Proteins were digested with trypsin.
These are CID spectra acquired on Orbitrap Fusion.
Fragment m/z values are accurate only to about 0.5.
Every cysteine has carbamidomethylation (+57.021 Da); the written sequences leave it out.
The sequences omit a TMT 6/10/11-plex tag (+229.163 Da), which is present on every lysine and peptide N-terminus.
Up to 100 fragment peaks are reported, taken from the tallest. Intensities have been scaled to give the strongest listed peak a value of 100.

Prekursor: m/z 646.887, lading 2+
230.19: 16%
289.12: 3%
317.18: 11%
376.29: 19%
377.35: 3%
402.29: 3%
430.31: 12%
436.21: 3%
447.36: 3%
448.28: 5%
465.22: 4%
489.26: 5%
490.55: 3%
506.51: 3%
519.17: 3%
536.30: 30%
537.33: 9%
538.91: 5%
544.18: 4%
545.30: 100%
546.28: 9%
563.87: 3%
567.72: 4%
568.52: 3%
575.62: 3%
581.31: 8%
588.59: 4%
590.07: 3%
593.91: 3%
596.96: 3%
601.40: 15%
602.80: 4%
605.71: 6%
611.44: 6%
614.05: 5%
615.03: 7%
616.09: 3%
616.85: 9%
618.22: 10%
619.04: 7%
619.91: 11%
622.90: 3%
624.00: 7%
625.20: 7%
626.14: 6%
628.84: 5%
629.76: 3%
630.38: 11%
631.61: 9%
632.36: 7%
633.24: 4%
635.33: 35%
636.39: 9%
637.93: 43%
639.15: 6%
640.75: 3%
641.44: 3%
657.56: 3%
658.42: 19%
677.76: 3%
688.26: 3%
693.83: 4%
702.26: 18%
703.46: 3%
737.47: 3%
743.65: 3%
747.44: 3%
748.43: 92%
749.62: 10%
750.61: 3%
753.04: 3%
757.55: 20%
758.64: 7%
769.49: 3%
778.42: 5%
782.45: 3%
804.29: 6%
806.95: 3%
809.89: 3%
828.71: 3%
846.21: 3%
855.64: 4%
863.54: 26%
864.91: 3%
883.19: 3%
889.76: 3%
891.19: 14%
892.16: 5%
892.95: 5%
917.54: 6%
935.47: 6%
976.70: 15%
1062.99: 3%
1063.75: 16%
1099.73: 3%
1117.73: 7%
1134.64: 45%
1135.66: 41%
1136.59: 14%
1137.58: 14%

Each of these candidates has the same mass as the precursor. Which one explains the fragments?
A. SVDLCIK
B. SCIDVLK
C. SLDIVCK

Choice C (SLDIVCK). How many b and y ions does each candidate match? 6 for A, 9 for B and 13 for C.

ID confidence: 0.99
Peak labels: y1 376.29 | y2 536.30 | y3 635.33 | y4 748.43 | y5 863.54 | y6 976.70 | b1 317.18 | b2 430.31 | b3 545.30 | b4 658.42 | b5 757.55 | b6 917.54 | a2 402.29 | a4 630.38 | parent-H2O++ 637.93 | y1 isotope 377.35 | y2 isotope 537.33 | b3 isotope 546.28 | y3 isotope 636.39 | y4 isotope 749.62 | b5 isotope 758.64